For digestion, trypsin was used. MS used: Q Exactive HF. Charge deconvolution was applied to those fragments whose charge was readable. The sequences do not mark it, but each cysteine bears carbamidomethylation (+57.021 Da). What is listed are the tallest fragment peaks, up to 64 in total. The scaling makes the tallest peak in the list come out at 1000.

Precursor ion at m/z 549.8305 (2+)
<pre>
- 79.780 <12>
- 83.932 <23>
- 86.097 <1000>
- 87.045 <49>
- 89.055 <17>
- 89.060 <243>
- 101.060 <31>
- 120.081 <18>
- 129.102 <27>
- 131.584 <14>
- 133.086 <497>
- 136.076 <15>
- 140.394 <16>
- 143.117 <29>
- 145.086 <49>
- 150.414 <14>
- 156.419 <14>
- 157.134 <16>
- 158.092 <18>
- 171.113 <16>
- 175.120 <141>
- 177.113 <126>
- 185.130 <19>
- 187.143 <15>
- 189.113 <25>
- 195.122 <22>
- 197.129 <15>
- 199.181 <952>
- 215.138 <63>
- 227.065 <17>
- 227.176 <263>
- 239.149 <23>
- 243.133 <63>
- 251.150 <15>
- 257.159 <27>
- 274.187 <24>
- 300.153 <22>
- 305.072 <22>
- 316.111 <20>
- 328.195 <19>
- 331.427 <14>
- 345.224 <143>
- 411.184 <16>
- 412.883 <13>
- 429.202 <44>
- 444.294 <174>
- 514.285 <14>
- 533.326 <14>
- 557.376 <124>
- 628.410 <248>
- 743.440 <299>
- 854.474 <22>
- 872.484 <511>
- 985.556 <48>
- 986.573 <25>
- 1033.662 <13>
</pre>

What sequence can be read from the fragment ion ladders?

The 2+ precursor ion, m/z 549.8305, has neutral mass 1097.646 Da.

Reading the y ions from the C-terminus, with water plus a proton (19.018) as the start:
y1 175.120: +156.102 = R
y2 274.187: +99.067 = V
y3 345.224: +71.037 = A
y4 444.294: +99.070 = V
y5 557.376: +113.082 = L/I
y6 628.410: +71.034 = A
y7 743.440: +115.030 = D
y8 872.484: +129.044 = E
y9 985.556: +113.072 = L/I
Step from the final y ion to the whole peptide (MH+): 113.10 = L/I

LLEDALVAVR, calculated mass 1097.644 Da, is the peptide that was matched. The masses do not tell L from I, so that choice is not read from the ladders.

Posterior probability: 99%
Peaks accounted for: 86.097: imm(L/I), 199.181: a2, 872.484: y8, 743.440: y7, 227.176: b2, 628.410: y6, 444.294: y4, 345.224: y3, 175.120: y1, 557.376: y5, 243.133: internal LE, 215.138: internal LE-CO, 985.556: y9, 143.117: internal VA-CO, 257.159: y2-NH3, 274.187: y2, 300.153: internal DAL, 854.474: y8-H2O, 316.111: internal EDA, 328.195: y3-NH3, 185.130: internal AL, 158.092: y1-NH3, 171.113: internal VA, 157.134: internal AL-CO